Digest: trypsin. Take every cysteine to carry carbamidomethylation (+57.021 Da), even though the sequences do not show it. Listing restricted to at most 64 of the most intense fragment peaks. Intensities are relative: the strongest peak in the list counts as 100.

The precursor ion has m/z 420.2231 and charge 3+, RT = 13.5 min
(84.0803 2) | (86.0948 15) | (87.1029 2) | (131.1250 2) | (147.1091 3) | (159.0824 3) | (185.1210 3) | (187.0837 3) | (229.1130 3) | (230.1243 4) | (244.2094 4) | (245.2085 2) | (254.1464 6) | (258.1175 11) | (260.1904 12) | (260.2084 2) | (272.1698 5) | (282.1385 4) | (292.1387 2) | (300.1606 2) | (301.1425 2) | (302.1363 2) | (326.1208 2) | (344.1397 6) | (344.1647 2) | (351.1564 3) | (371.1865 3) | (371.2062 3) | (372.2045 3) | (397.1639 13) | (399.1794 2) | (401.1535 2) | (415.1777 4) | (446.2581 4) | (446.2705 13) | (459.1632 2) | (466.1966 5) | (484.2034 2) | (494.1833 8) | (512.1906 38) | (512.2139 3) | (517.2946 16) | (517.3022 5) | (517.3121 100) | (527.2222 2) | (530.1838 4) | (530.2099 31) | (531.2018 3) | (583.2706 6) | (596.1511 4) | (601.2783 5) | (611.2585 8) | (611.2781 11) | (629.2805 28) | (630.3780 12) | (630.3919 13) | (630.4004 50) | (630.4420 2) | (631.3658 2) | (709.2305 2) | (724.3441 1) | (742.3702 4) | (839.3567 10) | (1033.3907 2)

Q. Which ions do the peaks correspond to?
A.
y3	446.2705
y4	517.3121
y5	630.4004
b3	300.1606
b4	415.1777
b5	530.2099
b6	629.2805
b7	742.3702
b4-H2O	397.1639
b5-H2O	512.1906
b6-H2O	611.2585
b7-H2O	724.3441
int. IAW	371.2062
immonium K-NH3	84.0803
immonium L/I	86.0948

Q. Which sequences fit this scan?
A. EGLDDVIAWIK
Confidence in the match: confident

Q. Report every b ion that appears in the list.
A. b3, b4, b5, b6 and b7.

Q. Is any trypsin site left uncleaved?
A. None present.

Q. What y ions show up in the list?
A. y3, y4 and y5.

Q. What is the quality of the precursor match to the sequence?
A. Since the calculated m/z is 420.2274, the error works out to -10.3 ppm.